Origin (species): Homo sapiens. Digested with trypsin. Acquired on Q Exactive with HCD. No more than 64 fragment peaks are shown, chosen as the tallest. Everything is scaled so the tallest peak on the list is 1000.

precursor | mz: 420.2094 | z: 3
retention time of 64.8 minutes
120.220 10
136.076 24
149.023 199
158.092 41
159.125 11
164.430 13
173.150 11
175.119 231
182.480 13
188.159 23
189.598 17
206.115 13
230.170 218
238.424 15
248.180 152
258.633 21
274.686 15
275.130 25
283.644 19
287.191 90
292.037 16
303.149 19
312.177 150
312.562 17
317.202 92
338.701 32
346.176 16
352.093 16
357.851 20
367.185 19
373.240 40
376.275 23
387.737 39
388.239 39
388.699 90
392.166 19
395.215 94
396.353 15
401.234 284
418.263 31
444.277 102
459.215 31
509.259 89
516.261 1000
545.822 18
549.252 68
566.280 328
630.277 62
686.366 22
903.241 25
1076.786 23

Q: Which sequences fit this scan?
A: (+229.16)-GNDLGNM(+15.99)HR
Match confidence: 99%

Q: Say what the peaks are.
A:
516.26 → b(3)
566.28 → y(5)-CH4SO
401.23 → b(2)
175.12 → y(1)
230.17 → cleaved tag
312.18 → y(2)
395.22 → y(3)-CH4SO
287.19 → b(1)
509.26 → y(4)-CH4SO
630.28 → y(5)
158.09 → y(1)-NH3
373.24 → a(2)
459.22 → y(3)
686.37 → b(5)

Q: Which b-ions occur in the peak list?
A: b1, b2, b3 and b5.

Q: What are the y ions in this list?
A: y1, y2, y3 and y5.